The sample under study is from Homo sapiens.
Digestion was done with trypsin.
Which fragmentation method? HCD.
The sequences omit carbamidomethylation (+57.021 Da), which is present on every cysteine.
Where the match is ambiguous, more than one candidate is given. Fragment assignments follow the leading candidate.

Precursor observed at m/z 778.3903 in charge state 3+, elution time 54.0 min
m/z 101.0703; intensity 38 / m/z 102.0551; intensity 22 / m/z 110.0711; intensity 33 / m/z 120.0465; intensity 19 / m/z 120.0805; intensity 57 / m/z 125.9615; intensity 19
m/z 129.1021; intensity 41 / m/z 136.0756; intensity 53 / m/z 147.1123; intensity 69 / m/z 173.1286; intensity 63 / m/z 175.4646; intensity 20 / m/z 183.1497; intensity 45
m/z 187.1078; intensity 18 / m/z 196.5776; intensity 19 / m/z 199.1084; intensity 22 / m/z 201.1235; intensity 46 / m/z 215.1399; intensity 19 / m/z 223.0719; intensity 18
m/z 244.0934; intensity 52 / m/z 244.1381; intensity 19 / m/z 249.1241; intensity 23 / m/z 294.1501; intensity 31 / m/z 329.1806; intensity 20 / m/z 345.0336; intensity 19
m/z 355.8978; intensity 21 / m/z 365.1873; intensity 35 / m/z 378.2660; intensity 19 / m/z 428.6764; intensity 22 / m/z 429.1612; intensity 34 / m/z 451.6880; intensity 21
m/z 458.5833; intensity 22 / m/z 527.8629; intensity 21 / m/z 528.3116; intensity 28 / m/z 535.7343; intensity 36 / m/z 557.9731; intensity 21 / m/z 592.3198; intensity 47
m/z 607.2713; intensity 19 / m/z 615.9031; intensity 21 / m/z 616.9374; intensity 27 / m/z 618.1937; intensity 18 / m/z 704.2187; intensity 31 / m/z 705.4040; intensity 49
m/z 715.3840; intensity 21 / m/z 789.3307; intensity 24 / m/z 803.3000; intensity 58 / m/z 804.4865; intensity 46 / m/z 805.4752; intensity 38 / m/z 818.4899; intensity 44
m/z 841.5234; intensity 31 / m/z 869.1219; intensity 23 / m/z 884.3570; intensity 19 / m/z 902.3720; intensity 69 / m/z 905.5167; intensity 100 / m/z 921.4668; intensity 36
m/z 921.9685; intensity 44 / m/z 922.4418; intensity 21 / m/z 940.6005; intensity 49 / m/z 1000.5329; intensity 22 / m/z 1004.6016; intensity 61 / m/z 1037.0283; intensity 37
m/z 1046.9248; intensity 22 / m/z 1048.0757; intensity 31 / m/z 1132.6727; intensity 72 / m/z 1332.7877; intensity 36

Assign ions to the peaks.
147.1123 y1 +K | 294.1501 y2 +M(+15.99) | 365.1873 y3 +A | 592.3198 y5 +NL | 705.4040 y6 +I | 818.4899 y7 +L | 905.5167 y8 +S | 1004.6016 y9 +V | 1332.7877 y12 +SLQ | 244.0934 b2 +QD | 803.3000 b7 | 902.3720 b8 +V | 129.1021 y1-H2O | 841.5234 y8-CH4SO | 1037.0283 y19-NH3 2+ | 884.3570 b8-H2O | 101.0703 a1 | 102.0551 immonium E

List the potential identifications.
QDMPSEDVVSLQVSLINLAM(+15.99)K
Confidence: 90%
Alternatives: -

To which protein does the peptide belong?
Vacuolar protein sorting-associated protein 35 (VPS35, Q96QK1), residues 340 to 360.

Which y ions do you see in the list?
y1, y2, y3, y5, y6, y7, y8, y9 and y12.

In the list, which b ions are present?
b2, b7 and b8.

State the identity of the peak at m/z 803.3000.
Identity of m/z 803.3000: b7 - the first 7 residues (QDMPSED), charge 1+.